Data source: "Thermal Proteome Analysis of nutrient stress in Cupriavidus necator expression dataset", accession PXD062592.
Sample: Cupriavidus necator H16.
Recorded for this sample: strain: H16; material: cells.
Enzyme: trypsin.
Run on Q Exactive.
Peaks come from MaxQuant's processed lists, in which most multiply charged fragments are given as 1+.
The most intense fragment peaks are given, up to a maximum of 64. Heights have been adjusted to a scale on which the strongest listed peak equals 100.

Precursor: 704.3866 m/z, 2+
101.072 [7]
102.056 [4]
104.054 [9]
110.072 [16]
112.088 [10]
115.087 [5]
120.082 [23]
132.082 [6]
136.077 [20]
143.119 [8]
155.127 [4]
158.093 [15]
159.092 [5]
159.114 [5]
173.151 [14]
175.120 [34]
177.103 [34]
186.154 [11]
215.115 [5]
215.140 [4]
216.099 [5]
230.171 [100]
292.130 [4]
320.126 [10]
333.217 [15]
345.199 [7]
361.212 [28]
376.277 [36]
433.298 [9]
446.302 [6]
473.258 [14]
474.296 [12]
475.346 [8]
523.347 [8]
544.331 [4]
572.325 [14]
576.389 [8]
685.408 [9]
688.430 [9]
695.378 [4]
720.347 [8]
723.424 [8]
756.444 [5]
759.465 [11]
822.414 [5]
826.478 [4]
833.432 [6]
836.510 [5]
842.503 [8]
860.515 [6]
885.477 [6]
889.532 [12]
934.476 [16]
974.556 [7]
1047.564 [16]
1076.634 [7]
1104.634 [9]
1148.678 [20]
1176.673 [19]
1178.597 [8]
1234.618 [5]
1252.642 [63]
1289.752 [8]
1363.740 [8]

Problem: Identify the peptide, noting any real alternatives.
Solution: [TMT6plex]-MITIATNMAGR 99%

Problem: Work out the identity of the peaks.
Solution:
- 230.171: tag ion
- 175.120: y1
- 361.212: b1
- 934.476: y9
- 1047.564: y10
- 333.217: a1
- 158.093: y1-NH3
- 474.296: b2
- 759.465: b5
- 112.088: imm. R-NH3
- 104.054: imm. M
- 688.430: b4
- 720.347: y7
- 842.503: b6-H2O
- 974.556: b7
- 833.432: y8
- 446.302: a2
- 860.515: b6
- 215.115: y2-NH3
- 695.378: precursor-H2O^2